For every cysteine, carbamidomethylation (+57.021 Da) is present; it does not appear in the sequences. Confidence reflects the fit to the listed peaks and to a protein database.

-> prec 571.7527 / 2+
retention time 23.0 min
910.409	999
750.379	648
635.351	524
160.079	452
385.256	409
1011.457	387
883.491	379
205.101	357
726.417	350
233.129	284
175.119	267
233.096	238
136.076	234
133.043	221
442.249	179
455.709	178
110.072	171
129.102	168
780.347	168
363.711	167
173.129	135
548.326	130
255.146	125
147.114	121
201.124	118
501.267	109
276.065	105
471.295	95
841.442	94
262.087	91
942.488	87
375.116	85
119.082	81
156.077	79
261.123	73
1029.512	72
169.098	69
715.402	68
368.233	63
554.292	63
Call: MTCDSYPIR
ID confidence: confident
Other contenders: -
Mods: only the fixed ones
Monoisotopic mass: 1141.4896 Da
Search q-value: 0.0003
Measured neutral mass: 1141.491 Da
Peak labels: y7 (910.409) | y6 (750.379) | y5 (635.351) | y3 (385.256) | y8 (1011.457) | a2 (205.101) | YP-CO internal (233.129) | y1 (175.119) | b2 (233.096) | imm(Y) (136.076) | imm(C(cam)) (133.043) | y7++ (455.709) | CD internal (276.065) | TC internal (262.087) | b3-H2O (375.116) | YP internal (261.123) | y3-NH3 (368.233)

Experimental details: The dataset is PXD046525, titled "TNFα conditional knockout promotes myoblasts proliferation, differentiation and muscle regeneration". The origin of the sample is Mus musculus. Experimental condition: material: primary myoblasts; genotype: floxed control (Tnf flox); time: 2 days differentiation; extract: cytoplasmic protein fraction. The digest was prepared with trypsin. Data were collected with HCD fragmentation on Orbitrap Exploris 480.